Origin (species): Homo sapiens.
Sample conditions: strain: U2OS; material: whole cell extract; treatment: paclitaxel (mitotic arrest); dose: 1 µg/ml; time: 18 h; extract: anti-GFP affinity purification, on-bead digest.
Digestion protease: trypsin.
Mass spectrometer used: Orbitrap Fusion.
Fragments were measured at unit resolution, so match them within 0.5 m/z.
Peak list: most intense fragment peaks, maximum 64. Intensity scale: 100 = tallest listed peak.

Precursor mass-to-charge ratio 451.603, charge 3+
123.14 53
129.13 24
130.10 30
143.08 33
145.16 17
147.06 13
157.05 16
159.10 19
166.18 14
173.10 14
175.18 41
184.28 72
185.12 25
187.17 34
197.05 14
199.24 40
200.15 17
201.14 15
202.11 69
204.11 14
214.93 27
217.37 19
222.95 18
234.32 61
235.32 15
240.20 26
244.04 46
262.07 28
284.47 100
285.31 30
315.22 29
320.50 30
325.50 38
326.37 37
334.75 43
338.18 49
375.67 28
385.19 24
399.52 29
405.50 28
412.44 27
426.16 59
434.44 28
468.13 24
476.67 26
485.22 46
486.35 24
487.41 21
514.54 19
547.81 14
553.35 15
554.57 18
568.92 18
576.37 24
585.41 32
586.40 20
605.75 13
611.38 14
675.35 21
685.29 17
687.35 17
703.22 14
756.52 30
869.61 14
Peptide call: unidentified
Precursor neutral mass: 1351.787 Da